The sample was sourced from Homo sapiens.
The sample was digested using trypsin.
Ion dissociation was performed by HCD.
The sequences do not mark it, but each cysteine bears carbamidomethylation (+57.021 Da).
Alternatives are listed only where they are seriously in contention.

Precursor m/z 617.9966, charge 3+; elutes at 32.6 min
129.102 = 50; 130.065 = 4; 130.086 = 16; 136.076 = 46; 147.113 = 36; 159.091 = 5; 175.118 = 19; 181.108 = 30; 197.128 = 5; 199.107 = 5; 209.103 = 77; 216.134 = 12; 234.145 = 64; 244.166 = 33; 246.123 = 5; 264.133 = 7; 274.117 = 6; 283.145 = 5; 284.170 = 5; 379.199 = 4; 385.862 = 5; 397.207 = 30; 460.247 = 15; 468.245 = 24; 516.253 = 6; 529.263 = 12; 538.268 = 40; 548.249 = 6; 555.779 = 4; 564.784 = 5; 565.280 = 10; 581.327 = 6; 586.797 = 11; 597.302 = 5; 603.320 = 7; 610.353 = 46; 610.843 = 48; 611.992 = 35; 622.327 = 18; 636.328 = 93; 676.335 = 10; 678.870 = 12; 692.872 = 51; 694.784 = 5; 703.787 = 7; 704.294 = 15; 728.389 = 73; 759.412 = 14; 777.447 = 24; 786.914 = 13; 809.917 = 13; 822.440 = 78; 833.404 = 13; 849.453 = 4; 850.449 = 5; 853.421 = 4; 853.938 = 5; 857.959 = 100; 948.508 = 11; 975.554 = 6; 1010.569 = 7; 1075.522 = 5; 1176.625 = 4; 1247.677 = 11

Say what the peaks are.
129.10 y1-H2O | 130.09 y1-NH3 | 136.08 immonium Y | 147.11 y1 | 181.11 a2 | 197.13 int(PV) | 199.11 y3++ | 209.10 b2 | 216.13 y2-H2O | 234.15 y2 | 283.15 b5++ | 379.20 y3-H2O | 397.21 y3 | 468.25 y4 | 529.26 b11-H2O++ | 538.27 b11++ | 548.25 b5-NH3 | 565.28 b5 | 581.33 y5 | 586.80 b12++ | 611.99 precursor-H2O+++ | 636.33 b13++ | 692.87 b14++ | 728.39 b15++ | 777.45 y7 | 786.91 y15++ | 809.92 b16++ | 822.44 y16++ | 849.45 y17-NH3++ | 853.42 b17++ | 857.96 y17++ | 975.55 y9 | 1075.52 b11

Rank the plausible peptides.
{"HAAERPGGTPTPVIAYSK": 0.99}